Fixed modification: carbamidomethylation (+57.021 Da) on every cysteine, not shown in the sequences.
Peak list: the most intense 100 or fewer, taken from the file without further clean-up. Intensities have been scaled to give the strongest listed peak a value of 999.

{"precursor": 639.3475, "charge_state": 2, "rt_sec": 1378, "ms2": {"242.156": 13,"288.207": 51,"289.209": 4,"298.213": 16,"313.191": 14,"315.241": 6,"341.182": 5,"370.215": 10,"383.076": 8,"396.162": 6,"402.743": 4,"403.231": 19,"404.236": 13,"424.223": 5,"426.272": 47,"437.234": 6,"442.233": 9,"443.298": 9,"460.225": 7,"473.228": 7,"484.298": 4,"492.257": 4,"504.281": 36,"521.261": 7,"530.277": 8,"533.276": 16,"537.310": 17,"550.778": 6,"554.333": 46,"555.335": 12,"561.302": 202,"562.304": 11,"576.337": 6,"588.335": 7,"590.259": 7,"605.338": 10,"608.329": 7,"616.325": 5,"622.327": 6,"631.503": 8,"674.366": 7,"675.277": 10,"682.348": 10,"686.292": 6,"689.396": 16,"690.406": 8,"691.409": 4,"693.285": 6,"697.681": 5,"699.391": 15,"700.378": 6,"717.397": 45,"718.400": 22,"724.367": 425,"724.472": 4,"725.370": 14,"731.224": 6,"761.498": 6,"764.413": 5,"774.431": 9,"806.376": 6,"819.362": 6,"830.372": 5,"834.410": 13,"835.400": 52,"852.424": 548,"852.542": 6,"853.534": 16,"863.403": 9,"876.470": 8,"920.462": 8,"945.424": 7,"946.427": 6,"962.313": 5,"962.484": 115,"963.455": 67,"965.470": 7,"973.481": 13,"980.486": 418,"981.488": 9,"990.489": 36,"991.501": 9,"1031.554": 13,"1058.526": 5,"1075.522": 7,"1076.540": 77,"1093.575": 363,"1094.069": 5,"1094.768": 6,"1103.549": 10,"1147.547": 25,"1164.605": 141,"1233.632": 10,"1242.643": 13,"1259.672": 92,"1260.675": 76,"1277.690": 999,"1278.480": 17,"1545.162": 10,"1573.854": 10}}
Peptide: IALQQYGTDIR (99%)
PTMs: none
Molecular formula: C56H92N16O18
Monoisotopic mass: 1276.6776 Da
Precursor mass error: +2.3 ppm
Cleavages seen: 9 of 10
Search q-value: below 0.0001
Residues whose order the peaks leave open: I10-R11
Fragment ions:
1277.690 p
852.424 y7
724.367 y6
980.486 y8
1093.575 y9
561.302 y5
1164.605 y10
962.484 y8-H2O
1076.540 y9-NH3
963.455 y8-NH3
835.400 y7-NH3
288.207 y2
426.272 b4
554.333 b5
717.397 b6
990.489 b9
504.281 y4
718.400 b6 iso1
403.231 y3
537.310 b5-NH3
533.276 internal LQQY
298.213 b3
699.391 b6-H2O
313.191 internal ALQ
725.370 y6 iso1
834.410 y7-H2O
555.335 b5 iso1
562.304 y5 iso1
981.488 y8 iso1
991.501 b9 iso1
700.378 b6-NH3
289.209 y2 iso1

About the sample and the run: Sample organism: Phytophthora nicotianae. Conditions of this sample: material: zoospore flagella membrane fraction; time: zoospore stage; medium: V8 liquid medium, then 2% water agar for 7 days, zoospores released in water; extract: membrane-enriched (Mem-PER), SDS-PAGE gel band in-gel tryptic digest. Digest: trypsin. Note that the instrument was timsTOF Pro.